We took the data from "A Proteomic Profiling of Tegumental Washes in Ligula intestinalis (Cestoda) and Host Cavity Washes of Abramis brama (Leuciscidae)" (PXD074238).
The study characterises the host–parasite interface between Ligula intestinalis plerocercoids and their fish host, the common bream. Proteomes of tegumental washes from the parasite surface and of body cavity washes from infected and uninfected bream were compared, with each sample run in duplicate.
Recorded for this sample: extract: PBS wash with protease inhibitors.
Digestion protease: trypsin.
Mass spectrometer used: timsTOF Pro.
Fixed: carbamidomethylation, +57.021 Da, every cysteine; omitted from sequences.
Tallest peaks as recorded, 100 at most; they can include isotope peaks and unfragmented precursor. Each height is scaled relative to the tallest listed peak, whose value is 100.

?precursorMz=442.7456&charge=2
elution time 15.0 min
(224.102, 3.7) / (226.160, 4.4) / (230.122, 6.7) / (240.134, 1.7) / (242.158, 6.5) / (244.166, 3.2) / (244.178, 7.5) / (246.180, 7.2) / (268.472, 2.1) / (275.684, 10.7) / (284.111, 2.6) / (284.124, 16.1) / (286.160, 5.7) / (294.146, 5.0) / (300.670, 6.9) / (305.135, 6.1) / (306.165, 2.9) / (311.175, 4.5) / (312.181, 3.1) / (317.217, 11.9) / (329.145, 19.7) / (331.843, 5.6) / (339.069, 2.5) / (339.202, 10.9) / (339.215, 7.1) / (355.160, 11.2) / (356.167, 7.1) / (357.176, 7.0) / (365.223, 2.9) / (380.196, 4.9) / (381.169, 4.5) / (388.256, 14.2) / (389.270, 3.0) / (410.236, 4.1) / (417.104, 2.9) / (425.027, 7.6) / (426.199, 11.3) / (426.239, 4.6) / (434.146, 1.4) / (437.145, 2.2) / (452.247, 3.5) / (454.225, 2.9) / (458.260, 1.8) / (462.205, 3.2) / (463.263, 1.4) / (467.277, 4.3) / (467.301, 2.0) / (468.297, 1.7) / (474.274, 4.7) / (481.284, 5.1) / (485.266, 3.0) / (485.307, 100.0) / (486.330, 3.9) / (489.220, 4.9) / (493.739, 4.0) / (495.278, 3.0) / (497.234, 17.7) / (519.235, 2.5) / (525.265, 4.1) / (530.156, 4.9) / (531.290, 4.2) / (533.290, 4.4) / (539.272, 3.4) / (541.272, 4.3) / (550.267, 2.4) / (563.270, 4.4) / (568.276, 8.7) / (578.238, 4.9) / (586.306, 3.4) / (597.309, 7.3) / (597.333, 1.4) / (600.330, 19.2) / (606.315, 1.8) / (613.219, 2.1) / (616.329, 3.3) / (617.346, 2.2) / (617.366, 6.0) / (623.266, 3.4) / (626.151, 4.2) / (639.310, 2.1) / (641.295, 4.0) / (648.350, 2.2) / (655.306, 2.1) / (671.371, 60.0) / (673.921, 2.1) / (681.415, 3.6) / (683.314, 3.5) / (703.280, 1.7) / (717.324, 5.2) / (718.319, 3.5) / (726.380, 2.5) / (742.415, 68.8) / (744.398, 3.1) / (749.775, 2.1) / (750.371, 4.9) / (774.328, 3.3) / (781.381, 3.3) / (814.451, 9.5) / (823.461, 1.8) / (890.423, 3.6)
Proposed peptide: AAAADPAAVK (confidence 0.99)
Chemical formula: C38H65N11O13; Theoretical neutral mass: 883.4763 Da; Intensity explained: 53%; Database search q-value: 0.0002; Residues the ladder does not order: V9-K10
Peak identities: 246.18 is y2 | 317.22 is y3 | 388.26 is y4 | 485.31 is y5 | 600.33 is y6 | 300.67 is y6^2 | 671.37 is y7 | 742.42 is y8 | 497.23 is b6 | 568.28 is b7 | 639.31 is b8 | 550.27 is b7-H2O | 240.13 is int. PAA | 284.12 is int. ADP | 329.15 is int. AAAD | 339.20 is int. PAAV | 355.16 is int. AADP